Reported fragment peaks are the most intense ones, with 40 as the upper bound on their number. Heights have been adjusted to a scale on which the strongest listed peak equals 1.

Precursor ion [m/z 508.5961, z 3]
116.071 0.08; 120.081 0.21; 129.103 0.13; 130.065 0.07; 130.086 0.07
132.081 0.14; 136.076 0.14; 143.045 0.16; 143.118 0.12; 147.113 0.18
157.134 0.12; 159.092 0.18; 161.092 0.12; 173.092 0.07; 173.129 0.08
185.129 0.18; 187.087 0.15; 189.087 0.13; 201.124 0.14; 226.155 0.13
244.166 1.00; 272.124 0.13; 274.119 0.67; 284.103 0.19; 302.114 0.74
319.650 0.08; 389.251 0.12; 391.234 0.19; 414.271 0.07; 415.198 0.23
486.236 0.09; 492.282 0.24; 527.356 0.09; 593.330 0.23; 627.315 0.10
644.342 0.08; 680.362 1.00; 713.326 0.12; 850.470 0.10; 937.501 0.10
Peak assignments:
| m/z | ion |
|---|---|
| 147.113 | y1 |
| 244.166 | y2 |
| 391.234 | y3 |
| 492.282 | y4 |
| 593.330 | y5 |
| 680.362 | y6 |
| 850.470 | y8 |
| 937.501 | y9 |
| 302.114 | b2 |
| 415.198 | b3 |
| 486.236 | b4 |
| 129.103 | y1-H2O |
| 130.086 | y1-NH3 |
| 226.155 | y2-H2O |
| 284.103 | b2-H2O |
| 713.326 | b7-H2O |
| 274.119 | a2 |
| 157.134 | int(IA-CO) |
| 161.092 | int(TS-CO) |
| 173.092 | int(AT) |
| 173.129 | int(IS-CO) |
| 185.129 | int(IA) |
| 189.087 | int(TS) |
| 201.124 | int(IS) |
| 120.081 | imm F |
| 159.092 | imm W |
Top candidate: DWIATSGISTTFPK, 99%
Elemental formula: C70H106N16O22; Monoisotopic mass: 1522.7668 Da; Error: -0.2 ppm; Organism: Homo sapiens; Order not shown by the fragments: D1-W2, G7-I8

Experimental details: Sample from Homo sapiens. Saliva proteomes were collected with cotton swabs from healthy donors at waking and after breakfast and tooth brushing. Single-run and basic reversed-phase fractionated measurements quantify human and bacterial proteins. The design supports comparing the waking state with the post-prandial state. Conditions of this sample: material: saliva; clinical group: healthy; fraction: 6. Cleaved with trypsin. Tandem mass spectra were obtained by HCD.